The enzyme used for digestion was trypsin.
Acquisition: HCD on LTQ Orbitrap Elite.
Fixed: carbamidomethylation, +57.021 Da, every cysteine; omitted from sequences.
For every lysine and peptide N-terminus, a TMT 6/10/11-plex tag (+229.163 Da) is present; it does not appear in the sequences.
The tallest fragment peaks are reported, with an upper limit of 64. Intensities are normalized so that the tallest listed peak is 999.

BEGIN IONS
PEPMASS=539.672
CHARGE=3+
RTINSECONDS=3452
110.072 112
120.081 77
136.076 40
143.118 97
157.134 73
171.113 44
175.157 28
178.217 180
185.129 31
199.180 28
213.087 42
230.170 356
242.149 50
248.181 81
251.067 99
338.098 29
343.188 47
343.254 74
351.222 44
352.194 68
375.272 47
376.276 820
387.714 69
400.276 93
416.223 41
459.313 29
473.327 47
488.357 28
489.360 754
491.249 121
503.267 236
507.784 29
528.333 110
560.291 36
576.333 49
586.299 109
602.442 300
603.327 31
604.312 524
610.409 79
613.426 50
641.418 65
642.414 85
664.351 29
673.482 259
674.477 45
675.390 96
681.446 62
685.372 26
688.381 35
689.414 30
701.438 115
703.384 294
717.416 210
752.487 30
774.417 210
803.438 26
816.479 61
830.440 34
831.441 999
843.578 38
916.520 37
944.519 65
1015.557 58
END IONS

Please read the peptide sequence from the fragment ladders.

Precursor m/z 539.672 at 3+ works out to 1615.994 Da neutral mass.

Beginning at water plus a proton (19.018), read the y ions from the C-terminus:
y1 376.276: +357.258 = K(+229.16)
y2 489.360: +113.084 = L/I
y3 602.442: +113.082 = L/I
y4 673.482: +71.040 = A
y6 843.578: +170.096 = a gap, perhaps A + V, or G + L/I
Taking the last y ion from MH+ leaves 773.42 = a gap, not read here

Stepping through the b ions from the N-terminus, beginning from a proton (1.007):
b(n) 503.267: +502.260 = a gap, perhaps C(+57.02) + L/I, or S + W, after taking off the terminal +229.16
b(n) 604.312: +101.045 = T
b(n) 703.384: +99.072 = V
b(n) 774.417: +71.033 = A
b(n) 831.441: +57.024 = G
b(n) 944.519: +113.078 = L/I
b(n) 1015.557: +71.038 = A
(MH+ - H2O) less the final b ion: 583.43 = a gap, not read here

Putting the steps together: {502.260}TVAGLALLK. This is not a full sequence. Read L as L or I.

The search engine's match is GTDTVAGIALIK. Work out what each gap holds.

502.260: [TMT6plex]-GTD, 502.259 by calculation
Whole peptide: calculated 1615.991 Da, measured 1615.994.

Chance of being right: 99%
Matched peaks: 143.118 (internal VA-CO), 157.134 (internal IA-CO), 171.113 (internal VA), 185.129 (internal IA), 230.170 (whole tag), 242.149 (internal AGI), 376.276 (y1), 489.360 (y2), 503.267 (b3), 586.299 (b4-H2O), 602.442 (y3), 604.312 (b4), 673.482 (y4), 675.390 (a5), 685.372 (b5-H2O), 703.384 (b5), 774.417 (b6), 831.441 (b7), 843.578 (y6), 944.519 (b8), 1015.557 (b9)